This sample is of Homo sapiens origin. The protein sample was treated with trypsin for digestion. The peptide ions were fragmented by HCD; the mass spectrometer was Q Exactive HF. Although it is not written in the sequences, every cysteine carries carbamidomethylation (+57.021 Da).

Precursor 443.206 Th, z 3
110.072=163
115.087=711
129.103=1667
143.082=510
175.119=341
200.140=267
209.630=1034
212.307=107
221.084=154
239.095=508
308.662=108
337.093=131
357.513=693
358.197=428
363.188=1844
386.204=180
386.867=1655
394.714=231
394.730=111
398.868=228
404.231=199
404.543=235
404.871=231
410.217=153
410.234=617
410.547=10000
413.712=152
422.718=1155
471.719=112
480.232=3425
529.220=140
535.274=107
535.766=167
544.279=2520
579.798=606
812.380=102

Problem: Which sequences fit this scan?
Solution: AAKDEVS[Phospho]ESRR 0.85; else AAKDEVSES[Phospho]RR 0.15

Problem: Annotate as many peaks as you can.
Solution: 115.087 a2 | 143.082 b2 | 175.119 y1 | 200.140 internal AK | 209.630 y3++ | 308.662 y5-H3PO4++ | 358.197 y6-H3PO4++ | 386.204 b4 | 410.547 p-H3PO4+++ | 422.718 y7-H3PO4++ | 480.232 y8-H3PO4++ | 529.220 y8++ | 544.279 y9-H3PO4++ | 579.798 y10-H3PO4++ | 812.380 b8-H3PO4